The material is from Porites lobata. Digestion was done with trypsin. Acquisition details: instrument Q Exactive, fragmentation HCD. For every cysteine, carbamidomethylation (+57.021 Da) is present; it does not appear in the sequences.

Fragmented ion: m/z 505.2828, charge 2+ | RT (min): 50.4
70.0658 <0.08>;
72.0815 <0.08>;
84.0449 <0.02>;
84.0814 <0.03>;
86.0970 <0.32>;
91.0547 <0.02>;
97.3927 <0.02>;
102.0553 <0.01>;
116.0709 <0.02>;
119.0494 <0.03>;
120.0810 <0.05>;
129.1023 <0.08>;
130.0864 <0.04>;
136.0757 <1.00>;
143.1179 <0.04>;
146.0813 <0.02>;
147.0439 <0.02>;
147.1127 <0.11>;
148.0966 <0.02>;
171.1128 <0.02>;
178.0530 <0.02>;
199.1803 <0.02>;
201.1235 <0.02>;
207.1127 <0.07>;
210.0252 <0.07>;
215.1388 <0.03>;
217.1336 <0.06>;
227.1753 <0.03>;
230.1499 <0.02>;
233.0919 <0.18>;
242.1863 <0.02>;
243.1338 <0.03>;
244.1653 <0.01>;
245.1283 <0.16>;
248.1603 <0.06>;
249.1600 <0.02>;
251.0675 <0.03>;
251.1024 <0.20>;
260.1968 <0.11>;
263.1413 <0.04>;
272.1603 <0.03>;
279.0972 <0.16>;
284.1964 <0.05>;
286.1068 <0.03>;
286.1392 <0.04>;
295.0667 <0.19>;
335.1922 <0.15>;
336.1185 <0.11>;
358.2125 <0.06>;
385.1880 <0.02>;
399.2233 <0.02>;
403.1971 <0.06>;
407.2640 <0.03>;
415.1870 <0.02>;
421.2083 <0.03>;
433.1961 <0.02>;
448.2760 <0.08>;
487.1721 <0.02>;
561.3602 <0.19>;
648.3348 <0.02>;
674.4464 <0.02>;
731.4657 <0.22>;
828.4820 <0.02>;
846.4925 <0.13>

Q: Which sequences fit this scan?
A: YDGILLSTK
Assignment confidence: 99%
Runners-up: none

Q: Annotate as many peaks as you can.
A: y1 = 147.1127 | y2 = 248.1603 | y3 = 335.1922 | y4 = 448.2760 | y5 = 561.3602 | y6 = 674.4464 | y7 = 731.4657 | y8 = 846.4925 | b2 = 279.0972 | b3 = 336.1185 | y1-H2O = 129.1023 | y1-NH3 = 130.0864 | y2-H2O = 230.1499 | y8-H2O = 828.4820 | a2 = 251.1024 | int. GI-CO = 143.1179 | int. GI = 171.1128 | int. IL-CO = 199.1803 | int. LS = 201.1235 | int. IL = 227.1753 | int. GIL = 284.1964 | int. DGI = 286.1392 | int. DGIL = 399.2233 | imm(K-NH3) = 84.0814 | imm(L/I) = 86.0970 | imm(Y) = 136.0757

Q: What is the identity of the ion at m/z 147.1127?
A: At m/z 147.1127 the ion is y1, which denotes the last residue (K), charge 1+.